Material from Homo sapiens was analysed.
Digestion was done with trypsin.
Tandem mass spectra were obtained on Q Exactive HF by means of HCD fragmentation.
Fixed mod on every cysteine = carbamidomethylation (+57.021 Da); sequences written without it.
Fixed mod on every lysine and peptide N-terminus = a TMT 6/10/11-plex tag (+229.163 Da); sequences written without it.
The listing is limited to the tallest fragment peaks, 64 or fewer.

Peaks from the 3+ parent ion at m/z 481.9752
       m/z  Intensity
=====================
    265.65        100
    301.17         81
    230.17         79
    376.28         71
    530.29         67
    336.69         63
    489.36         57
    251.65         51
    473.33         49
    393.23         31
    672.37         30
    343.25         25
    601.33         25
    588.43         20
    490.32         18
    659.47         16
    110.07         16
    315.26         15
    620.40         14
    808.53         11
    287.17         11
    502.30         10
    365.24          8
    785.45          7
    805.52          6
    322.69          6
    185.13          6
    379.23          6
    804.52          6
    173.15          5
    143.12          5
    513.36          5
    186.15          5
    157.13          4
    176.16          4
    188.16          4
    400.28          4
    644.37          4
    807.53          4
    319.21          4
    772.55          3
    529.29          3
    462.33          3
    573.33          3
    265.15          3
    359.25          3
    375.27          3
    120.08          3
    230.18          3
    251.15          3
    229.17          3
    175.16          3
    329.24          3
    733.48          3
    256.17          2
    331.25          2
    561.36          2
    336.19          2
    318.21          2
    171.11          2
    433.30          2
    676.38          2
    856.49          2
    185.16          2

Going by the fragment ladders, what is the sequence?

Since the precursor at m/z 481.9752 has charge 3+, its neutral mass is 1442.904 Da.

From a start of water plus a proton (19.018), the y ions read from the C-terminal end:
y1 376.28: +357.26 = K(+229.16)
y2 489.36: +113.08 = L/I
y3 588.43: +99.07 = V
y4 659.47: +71.04 = A
y5 772.55: +113.08 = L/I
End of the y ladder to MH+: 671.36 = a stretch of undetermined residues

For the b series, read from the N-terminus and start from a proton (1.007):
b1 393.23: +392.22 = Y with the terminal +229.16
b2 530.29: +137.06 = H
b3 601.33: +71.04 = A
b4 672.37: +71.04 = A
b5 785.45: +113.08 = L/I
b6 856.49: +71.04 = A
MH+ - H2O - last b ion: 569.41 = a stretch of undetermined residues

The assignment is YHAALAVLK, and calculation gives its mass as 1442.902 Da. These steps cannot tell L from I.

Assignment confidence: 99%
What each peak is: {"376.28": "y(1) +K", "489.36": "y(2) +L", "588.43": "y(3) +V", "659.47": "y(4) +A", "772.55": "y(5) +L", "393.23": "b(1) +Y", "530.29": "b(2) +H", "265.65": "b(2)++", "601.33": "b(3) +A", "301.17": "b(3)++", "672.37": "b(4) +A", "336.69": "b(4)++", "785.45": "b(5) +L", "856.49": "b(6) +A", "359.25": "y(1)-NH3", "365.24": "a(1)", "502.30": "a(2)", "573.33": "a(3)", "644.37": "a(4)", "143.12": "AV-CO internal", "157.13": "AL-CO internal", "171.11": "AV internal", "185.13": "AL internal", "256.17": "AAL internal", "110.07": "immonium H", "230.17": "tag ion"}